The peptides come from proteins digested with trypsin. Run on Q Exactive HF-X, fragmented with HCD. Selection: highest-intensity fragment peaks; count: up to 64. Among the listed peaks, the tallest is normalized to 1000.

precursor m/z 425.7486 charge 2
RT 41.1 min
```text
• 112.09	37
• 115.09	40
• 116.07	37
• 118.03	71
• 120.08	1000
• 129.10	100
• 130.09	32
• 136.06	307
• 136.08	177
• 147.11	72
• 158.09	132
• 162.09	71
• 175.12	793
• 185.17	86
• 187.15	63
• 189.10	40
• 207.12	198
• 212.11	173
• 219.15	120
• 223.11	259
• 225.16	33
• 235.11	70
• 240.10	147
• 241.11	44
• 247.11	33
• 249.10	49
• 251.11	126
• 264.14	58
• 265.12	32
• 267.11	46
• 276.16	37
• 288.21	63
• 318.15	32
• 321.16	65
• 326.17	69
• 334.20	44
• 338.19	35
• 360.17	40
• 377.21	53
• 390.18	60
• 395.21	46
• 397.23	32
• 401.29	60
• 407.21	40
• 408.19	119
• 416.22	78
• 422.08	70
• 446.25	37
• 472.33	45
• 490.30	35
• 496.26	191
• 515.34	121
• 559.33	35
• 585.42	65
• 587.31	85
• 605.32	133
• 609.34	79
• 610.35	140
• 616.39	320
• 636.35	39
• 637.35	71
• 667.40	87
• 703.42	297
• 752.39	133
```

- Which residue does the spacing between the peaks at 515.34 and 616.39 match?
  The interval measures 101.05 and matches threonine (T), residue mass 101.05.

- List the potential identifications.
  FSTNIIR
Probability: 0.99
Could also be: nothing close

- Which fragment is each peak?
  immonium R-NH3 (112.09) | immonium F (120.08) | y1-NH3 (158.09) | y1 (175.12) | a2 (207.12) | b2 (235.11) | y2 (288.21) | b3-H2O (318.15) | y3 (401.29) | internal-STNI (416.22) | y4 (515.34) | y5 (616.39) | y6 (703.42)